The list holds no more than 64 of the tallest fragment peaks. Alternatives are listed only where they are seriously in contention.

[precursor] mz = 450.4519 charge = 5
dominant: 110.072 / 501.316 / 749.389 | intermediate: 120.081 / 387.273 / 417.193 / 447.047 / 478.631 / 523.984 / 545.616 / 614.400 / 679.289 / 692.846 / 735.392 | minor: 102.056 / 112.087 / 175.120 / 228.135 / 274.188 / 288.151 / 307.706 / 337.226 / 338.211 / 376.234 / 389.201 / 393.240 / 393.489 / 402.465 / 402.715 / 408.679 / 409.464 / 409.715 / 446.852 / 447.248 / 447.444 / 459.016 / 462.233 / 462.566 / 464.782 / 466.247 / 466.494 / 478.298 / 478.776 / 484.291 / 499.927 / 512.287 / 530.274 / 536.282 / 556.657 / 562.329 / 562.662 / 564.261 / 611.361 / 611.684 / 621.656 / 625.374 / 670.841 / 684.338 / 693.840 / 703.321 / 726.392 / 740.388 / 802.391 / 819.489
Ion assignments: y1 175.120, y2 274.188, y3 387.273, y4 501.316, y5 614.400, y5++ 307.706, y6++ 376.234, y12+++ 478.298, y13+++ 523.984, y14+++ 562.329, b2 288.151, b3 417.193, b4 564.261, b5 679.289, b6++ 408.679, b11++ 692.846, b11+++ 462.233, b12++ 749.389, b12+++ 499.927, b13+++ 545.616, y4-NH3 484.291, b11-NH3++ 684.338, b12-H2O++ 740.388, a3 389.201, precursor-H2O^5 446.852, precursor-NH3^5 447.047, int. IN 228.135, imm E 102.056, imm H 110.072, imm R-NH3 112.087, imm F 120.081, precursor-NH3^5 13C 447.248, precursor-NH3^5 13C2 447.444, b11+++ 13C 462.566, y12+++ 13C 478.631, y14+++ 13C 562.662
Candidates, best first:
1. RMEFDHIRLEGLHINLVR [99%]
Modified residues: none
Precursor error: +7.7 ppm
Bonds covered: 12 of 17
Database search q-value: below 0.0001
Source protein: AsmA family protein (DVU_0815, Q72DW4)
Residues: 105-122
Order taken from the database: R1-M2, I7-G11

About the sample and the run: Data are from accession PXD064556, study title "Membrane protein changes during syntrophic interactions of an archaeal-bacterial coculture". Organisms in this study: Nitratidesulfovibrio vulgaris str. Hildenborough and Methanococcus maripaludis S2. Experimental condition: material: whole cells; medium: CCMA medium, anaerobic, 37 °C; time: stationary phase. The protease used was trypsin. Run on Orbitrap Exploris 480, fragmented with HCD.